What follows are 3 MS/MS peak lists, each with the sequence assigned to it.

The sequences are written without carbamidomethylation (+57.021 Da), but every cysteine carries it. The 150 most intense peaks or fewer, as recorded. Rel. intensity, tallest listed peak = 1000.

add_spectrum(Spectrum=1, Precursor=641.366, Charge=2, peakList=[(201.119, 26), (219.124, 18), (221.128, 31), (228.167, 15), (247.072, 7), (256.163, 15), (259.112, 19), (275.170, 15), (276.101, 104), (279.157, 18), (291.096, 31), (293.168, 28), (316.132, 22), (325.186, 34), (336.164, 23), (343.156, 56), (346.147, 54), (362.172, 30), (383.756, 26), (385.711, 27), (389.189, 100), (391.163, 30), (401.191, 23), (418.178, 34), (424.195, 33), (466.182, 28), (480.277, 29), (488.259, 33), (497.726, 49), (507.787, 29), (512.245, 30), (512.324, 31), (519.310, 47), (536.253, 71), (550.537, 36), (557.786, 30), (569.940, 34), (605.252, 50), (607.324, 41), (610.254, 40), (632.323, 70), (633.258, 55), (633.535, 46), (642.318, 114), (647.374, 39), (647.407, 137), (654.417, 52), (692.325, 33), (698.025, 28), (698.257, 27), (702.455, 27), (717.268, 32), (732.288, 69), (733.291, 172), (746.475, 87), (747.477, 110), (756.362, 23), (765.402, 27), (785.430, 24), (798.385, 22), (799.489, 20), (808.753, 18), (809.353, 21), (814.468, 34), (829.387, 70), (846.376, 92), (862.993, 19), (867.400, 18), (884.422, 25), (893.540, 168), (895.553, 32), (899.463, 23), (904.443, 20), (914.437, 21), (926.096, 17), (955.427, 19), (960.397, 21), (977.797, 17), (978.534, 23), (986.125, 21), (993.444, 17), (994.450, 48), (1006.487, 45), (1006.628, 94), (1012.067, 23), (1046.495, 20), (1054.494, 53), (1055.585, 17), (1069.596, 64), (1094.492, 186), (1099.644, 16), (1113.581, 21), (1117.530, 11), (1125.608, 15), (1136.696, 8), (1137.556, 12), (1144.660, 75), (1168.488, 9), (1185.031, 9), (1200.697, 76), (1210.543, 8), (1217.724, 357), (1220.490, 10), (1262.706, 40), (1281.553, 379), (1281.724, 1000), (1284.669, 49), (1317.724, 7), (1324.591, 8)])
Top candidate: M[Oxidation]QIFVKTLTGK
Reliability: 90%
PTMs: oxidation on M1
What each peak is: 276.101 b2 | 325.186 b3-CH4SO | 389.189 b3 | 480.277 b8-H2O^2+ | 519.310 y5 | 536.253 b4 | 647.407 y6 | 746.475 y7 | 893.540 y8 | 1006.628 y9 | 1281.724 parent

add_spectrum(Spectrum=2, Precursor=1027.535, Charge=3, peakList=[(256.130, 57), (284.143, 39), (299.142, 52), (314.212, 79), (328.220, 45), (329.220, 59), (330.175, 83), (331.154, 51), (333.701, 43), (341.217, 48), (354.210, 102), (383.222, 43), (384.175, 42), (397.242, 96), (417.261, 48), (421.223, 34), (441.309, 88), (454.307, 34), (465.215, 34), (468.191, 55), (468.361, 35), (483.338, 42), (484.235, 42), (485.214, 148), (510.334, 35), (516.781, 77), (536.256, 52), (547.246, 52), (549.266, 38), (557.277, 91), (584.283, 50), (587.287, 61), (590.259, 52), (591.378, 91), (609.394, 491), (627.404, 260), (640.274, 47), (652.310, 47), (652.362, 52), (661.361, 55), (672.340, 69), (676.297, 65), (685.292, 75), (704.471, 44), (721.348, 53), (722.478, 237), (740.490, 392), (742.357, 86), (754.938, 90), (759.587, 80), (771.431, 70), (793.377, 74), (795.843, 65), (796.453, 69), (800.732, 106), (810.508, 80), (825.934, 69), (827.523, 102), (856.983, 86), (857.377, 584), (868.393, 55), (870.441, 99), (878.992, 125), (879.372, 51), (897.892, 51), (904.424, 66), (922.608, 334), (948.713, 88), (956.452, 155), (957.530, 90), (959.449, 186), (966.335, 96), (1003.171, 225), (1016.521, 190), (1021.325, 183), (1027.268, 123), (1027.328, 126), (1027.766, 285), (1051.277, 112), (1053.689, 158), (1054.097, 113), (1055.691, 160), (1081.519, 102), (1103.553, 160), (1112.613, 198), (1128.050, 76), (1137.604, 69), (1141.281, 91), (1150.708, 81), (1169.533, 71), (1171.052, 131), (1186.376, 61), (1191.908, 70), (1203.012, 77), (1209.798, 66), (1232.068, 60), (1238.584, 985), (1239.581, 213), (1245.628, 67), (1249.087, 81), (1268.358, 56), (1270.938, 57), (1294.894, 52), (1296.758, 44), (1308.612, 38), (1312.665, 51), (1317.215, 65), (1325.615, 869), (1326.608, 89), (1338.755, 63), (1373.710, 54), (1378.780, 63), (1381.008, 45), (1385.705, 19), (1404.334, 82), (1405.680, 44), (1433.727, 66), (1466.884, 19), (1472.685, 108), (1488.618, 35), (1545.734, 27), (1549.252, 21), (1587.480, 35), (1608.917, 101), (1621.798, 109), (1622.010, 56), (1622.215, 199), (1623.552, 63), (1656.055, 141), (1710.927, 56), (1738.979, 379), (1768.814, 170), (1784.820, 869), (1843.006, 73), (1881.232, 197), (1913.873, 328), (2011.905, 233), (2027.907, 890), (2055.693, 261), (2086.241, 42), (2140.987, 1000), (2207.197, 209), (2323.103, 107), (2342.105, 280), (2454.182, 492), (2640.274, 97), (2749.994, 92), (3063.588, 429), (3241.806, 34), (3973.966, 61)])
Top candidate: TILLSVISLLNEPNTFSPANVDASVM[Oxidation]YR
Reliability: 99%
PTMs: oxidation on M26
What each peak is: 256.130 int. SPA | 328.220 b3 | 341.217 int. LLN | 441.309 b4 | 468.191 y3-NH3 | 485.214 y3 | 510.334 b5-H2O | 547.246 int. PNTFS | 584.283 y4 | 609.394 b6-H2O | 627.404 b6 | 722.478 b7-H2O | 740.490 b7 | 742.357 y6 | 793.377 y7-CH4SO | 827.523 b8 | 857.377 y7 | 922.608 b9-H2O | 956.452 y8 | 1053.689 b10 | 1150.708 b11-NH3 | 1171.052 y21^2+ | 1238.584 y11 | 1239.581 y11 M+1 | 1296.758 b12 | 1325.615 y12 | 1326.608 y12 M+1 | 1433.727 y26^2+ | 1472.685 y13 | 1608.917 b15 | 1738.979 b16-NH3 | 1784.820 y16 | 1843.006 b17 | 1913.873 y17 | 2027.907 y18 | 2140.987 y19 | 2207.197 b21-NH3 | 2323.103 y21-H2O | 2454.182 y22 | 2640.274 y24

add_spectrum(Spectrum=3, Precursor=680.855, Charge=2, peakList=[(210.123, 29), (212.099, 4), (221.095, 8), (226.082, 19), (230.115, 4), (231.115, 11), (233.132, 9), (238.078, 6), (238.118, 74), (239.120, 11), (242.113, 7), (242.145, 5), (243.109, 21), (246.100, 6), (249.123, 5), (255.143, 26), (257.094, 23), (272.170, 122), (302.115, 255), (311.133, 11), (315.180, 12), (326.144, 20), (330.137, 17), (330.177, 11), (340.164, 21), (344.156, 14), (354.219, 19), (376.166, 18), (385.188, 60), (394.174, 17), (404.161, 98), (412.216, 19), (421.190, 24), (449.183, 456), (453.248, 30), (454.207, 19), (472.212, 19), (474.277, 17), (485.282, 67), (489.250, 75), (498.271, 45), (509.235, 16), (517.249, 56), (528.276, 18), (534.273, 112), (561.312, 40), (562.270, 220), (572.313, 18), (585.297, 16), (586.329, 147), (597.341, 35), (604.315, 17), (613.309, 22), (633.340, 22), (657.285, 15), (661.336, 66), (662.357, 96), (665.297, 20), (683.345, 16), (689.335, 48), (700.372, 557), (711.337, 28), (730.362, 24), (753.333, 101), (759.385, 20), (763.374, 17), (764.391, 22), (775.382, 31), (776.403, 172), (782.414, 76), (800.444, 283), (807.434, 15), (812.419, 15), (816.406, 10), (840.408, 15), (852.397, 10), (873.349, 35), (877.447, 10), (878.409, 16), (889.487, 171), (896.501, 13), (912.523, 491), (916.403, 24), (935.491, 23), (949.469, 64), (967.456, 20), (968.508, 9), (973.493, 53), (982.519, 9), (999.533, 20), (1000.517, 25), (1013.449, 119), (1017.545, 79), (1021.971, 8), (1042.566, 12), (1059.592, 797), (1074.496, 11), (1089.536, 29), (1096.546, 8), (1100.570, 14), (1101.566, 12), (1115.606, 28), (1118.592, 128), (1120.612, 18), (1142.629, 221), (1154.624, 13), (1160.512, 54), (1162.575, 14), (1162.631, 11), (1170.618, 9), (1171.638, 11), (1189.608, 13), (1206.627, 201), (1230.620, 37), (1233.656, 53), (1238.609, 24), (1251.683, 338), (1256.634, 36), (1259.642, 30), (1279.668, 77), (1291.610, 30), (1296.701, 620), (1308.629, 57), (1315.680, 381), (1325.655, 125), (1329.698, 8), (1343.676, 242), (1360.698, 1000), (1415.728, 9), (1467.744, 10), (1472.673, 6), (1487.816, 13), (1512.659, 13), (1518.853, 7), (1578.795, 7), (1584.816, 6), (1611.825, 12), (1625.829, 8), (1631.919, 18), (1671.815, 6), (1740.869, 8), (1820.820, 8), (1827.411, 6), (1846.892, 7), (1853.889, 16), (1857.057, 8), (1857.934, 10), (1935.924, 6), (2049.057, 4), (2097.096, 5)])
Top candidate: NQTQLNTSWLR
Reliability: 90%
PTMs: none
What each peak is: 226.082 b2-NH3 | 243.109 b2 | 326.144 b3-H2O | 344.156 b3 | 454.207 b4-H2O | 472.212 b4 | 474.277 y3 | 561.312 y4 | 585.297 b5 | 662.357 y5 | 776.403 y6 | 889.487 y7 | 999.533 y8-H2O | 1000.517 y8-NH3 | 1017.545 y8 | 1118.592 y9 | 1360.698 parent

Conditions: Material from Mus musculus was analysed. Proteins were proteolysed with trypsin. Tandem mass spectra were obtained on timsTOF Pro. Processing: isotope clusters collapsed and converted to charge 1; other peaks left as measured.